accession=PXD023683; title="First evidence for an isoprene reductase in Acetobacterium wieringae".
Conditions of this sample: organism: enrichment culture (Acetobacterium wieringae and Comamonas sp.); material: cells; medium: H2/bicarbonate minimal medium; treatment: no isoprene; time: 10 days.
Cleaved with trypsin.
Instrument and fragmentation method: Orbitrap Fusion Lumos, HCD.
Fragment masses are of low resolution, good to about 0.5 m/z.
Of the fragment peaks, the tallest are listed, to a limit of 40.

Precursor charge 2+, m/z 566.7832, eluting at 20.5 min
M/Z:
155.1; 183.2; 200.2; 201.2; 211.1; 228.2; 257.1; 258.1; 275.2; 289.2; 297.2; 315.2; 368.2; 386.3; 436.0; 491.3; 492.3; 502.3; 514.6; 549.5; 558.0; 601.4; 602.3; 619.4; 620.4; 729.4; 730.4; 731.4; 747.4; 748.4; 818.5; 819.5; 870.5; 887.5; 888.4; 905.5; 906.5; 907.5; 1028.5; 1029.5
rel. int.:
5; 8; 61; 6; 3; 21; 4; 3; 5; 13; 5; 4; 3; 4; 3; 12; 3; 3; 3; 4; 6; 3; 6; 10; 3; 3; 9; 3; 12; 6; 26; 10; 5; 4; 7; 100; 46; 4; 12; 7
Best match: NLSAQQSEQK
Confidence: 99%
Elemental formula: C45H77N15O19 | Calculated monoisotopic mass: 1131.5520 Da | Intensity explained: 82% | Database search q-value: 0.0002 | Precursor neutral mass: 1131.552 Da | Order not shown by the fragments: N1-L2, S7-E8, Q9-K10
Annotation: 905.5 = y8; 200.2 = a2; 906.5 = y8 13C; 818.5 = y7; 228.2 = b2; 491.3 = y4; 747.4 = y6; 819.5 = y7 13C; 619.4 = y5; 730.4 = y6-NH3; 888.4 = y8-NH3; 558.0 = precursor-H2O++; 748.4 = y6 13C; 602.3 = y5-NH3; 297.2 = b3-H2O; 275.2 = y2; 887.5 = y8-H2O; 315.2 = b3; 257.1 = y2-H2O; 601.4 = y5-H2O; 731.4 = y6-NH3 13C; 211.1 = b2-NH3; 492.3 = y4 13C; 620.4 = y5 13C; 368.2 = b4-H2O